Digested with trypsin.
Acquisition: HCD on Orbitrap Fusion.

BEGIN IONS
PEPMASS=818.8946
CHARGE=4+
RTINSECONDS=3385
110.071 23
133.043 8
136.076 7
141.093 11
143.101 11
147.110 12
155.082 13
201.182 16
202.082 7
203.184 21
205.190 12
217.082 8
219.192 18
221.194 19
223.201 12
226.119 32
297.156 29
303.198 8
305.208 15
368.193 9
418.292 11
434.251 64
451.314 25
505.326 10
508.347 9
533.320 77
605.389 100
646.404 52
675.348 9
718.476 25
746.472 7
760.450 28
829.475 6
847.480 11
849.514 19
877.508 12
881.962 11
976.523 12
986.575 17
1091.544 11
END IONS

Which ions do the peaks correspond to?
451.314 y_1 +K(+304.21); 508.347 y_2 +G; 605.389 y_3 +P; 303.198 y_3 2+; 718.476 y_4 +L; 849.514 y_5 +M; 986.575 y_6 +H; 881.962 y_14 2+; 434.251 b_1 +(+304.21)-E; 533.320 b_2 +V; 646.404 b_3 +I; 760.450 b_4 +N; 847.480 b_5 +S; 976.523 b_6 +E; 1091.544 b_7 +D; 829.475 b_5-H2O; 505.326 a_2; 155.082 int. PG; 202.082 int. NS; 217.082 int. SE; 110.071 immonium H; 133.043 immonium C(cam)

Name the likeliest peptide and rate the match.
(+304.21)-EVINSEDGSDC(+57.02)GGTDVEFAHMLPGK(+304.21)
P(correct): 99%

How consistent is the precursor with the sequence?
Taking 818.8969 as the calculated m/z, the error equals -2.9 ppm.